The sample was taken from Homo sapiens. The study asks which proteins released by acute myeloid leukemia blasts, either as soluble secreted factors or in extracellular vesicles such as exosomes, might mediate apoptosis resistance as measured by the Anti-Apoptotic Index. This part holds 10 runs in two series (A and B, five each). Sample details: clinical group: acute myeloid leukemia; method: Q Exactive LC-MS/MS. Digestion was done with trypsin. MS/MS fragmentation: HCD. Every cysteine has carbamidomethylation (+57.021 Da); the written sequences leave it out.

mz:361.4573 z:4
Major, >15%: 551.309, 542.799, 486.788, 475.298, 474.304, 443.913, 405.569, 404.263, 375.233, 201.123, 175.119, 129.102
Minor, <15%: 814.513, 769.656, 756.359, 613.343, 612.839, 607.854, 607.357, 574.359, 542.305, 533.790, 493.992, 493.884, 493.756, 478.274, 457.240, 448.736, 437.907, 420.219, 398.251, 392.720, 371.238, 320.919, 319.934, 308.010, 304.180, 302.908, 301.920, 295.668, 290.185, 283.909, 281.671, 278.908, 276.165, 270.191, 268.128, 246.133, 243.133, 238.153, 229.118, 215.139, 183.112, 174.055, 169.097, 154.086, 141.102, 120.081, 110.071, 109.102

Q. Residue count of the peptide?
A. Peptide length = 12 residues.

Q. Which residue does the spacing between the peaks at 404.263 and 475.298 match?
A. A gap of 71.035 fits alanine (A), residue mass 71.037.

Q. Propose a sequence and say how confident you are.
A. IDLENRQVATKR (99%)

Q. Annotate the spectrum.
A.
* 175.12 = y1
* 404.26 = y3
* 475.30 = y4
* 238.15 = y4 2+
* 486.79 = y8 2+
* 551.31 = y9 2+
* 607.85 = y10 2+
* 405.57 = y10 3+
* 443.91 = y11 3+
* 229.12 = b2
* 478.27 = y8-NH3 2+
* 542.31 = y9-H2O 2+
* 542.80 = y9-NH3 2+
* 201.12 = a2
* 215.14 = int. LE-CO
* 243.13 = int. LE

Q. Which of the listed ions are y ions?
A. y1, y3, y4, y8, y9, y10 and y11.

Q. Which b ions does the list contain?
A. b2.